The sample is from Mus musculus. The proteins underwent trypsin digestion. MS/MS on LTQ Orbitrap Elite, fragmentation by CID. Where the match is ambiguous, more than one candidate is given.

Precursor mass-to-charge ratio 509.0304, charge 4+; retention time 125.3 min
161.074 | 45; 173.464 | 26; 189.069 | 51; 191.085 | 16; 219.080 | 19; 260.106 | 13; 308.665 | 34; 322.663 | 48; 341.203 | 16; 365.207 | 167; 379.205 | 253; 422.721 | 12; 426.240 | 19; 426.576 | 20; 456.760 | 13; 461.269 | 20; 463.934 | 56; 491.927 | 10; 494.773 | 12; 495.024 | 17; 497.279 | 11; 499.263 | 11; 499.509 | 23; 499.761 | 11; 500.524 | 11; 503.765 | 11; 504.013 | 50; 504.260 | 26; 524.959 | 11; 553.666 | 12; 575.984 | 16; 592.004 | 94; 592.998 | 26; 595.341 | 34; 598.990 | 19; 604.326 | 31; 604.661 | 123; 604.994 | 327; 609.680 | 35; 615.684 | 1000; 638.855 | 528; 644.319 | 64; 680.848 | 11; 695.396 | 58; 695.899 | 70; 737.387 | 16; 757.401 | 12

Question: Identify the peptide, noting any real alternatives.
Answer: GMADRIISMRTQLVSNLK - confident

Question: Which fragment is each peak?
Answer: a_2 at 161.07; b_2 at 189.07; internal SM-CO at 191.09; internal SM at 219.08; b_3 at 260.11; b_6²⁺ at 322.66; b_7²⁺ at 379.21; b_8²⁺ at 422.72; y_11³⁺ at 426.24; y_11³⁺ M+1 at 426.58; y_4 at 461.27; y_12³⁺ at 463.93; b_13³⁺ at 491.93; y_17⁴⁺ at 494.77; y_17⁴⁺ M+1 at 495.02; y_14³⁺ at 553.67; y_15³⁺ at 592.00; y_10²⁺ at 595.34; y_16³⁺ at 615.68; y_11²⁺ at 638.86; b_6 at 644.32; b_12²⁺ at 680.85; y_12²⁺ at 695.40; y_12²⁺ M+1 at 695.90; b_13²⁺ at 737.39; b_7 at 757.40